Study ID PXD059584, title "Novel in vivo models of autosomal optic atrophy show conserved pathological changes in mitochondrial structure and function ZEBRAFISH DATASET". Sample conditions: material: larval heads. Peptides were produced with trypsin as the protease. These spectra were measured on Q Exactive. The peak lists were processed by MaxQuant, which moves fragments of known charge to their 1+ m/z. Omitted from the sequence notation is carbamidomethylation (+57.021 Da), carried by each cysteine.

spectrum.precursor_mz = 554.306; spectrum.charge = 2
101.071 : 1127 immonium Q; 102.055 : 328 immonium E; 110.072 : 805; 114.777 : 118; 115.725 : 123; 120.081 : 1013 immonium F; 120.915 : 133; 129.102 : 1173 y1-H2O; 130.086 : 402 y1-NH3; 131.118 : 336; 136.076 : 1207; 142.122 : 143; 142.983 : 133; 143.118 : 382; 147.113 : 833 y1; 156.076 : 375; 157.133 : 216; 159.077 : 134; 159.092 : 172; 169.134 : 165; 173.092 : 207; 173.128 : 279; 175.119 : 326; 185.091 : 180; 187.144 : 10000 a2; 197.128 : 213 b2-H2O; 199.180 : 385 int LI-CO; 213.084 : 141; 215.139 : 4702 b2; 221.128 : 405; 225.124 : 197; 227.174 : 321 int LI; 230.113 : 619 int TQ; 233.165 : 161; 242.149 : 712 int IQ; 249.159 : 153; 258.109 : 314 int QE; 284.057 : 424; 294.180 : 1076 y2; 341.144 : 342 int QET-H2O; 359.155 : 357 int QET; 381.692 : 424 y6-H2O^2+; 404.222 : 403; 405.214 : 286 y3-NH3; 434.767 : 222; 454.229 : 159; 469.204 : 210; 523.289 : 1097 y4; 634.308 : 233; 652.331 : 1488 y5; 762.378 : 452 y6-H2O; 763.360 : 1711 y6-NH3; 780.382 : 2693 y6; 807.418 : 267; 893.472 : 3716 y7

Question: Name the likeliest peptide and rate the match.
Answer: TLIQETQFK
Match confidence: 99%

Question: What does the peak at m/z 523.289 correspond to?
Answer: m/z 523.289 is y4: the last 4 residues (TQFK), charge 1+.

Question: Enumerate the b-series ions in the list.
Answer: b2.